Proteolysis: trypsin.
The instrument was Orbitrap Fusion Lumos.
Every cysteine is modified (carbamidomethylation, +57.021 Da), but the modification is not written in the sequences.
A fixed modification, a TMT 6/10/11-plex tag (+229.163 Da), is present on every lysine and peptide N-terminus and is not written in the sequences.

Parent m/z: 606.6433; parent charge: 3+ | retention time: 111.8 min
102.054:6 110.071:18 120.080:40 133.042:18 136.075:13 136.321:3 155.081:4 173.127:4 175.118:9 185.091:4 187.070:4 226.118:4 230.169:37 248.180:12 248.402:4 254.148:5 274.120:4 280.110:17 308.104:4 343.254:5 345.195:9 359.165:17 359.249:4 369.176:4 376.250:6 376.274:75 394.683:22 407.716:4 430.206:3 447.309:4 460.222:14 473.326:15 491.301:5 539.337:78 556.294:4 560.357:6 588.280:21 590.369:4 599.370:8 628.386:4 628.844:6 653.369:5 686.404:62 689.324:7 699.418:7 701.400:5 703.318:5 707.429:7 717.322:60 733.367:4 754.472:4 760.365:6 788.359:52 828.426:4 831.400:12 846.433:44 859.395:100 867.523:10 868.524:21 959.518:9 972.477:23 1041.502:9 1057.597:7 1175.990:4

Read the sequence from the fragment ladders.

Converting the precursor at m/z 606.6433 (3+) to neutral mass gives 1816.908 Da.

Take water plus a proton (19.018) as the start and read the y series from the C-terminus:
y1 376.274: +357.256 = K(+229.16)
y2 539.337: +163.063 = Y
y3 686.404: +147.067 = F
y4 846.433: +160.029 = C(+57.02)
y5 959.518: +113.085 = L/I
The last y ion falls 858.40 short of MH+, which corresponds to residues not identified by this step

b ladder as read from the N-terminus, with a proton (1.007) as the base:
b1 345.195: +344.188 = D with the terminal +229.16
b2 460.222: +115.027 = D
b3 588.280: +128.058 = Q
b4 717.322: +129.042 = E
b5 788.359: +71.037 = A
b6 859.395: +71.036 = A
b7 972.477: +113.082 = L/I

The peptide assignment is DDQEAALCFYK, for which the calculated mass is 1816.907 Da. The ladders do not distinguish L from I.

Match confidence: 99%
Fragment annotation:
376.274: y1
539.337: y2
686.404: y3
846.433: y4
959.518: y5
345.195: b1
460.222: b2
588.280: b3
717.322: b4
788.359: b5
859.395: b6
972.477: b7
359.249: y1-NH3
828.426: y4-H2O
689.324: a4
760.365: a5
831.400: a6
274.120: int. LC
280.110: int. CF-CO
308.104: int. CF
102.054: immonium E
120.080: immonium F
133.042: immonium C(cam)
136.075: immonium Y
230.169: tag ion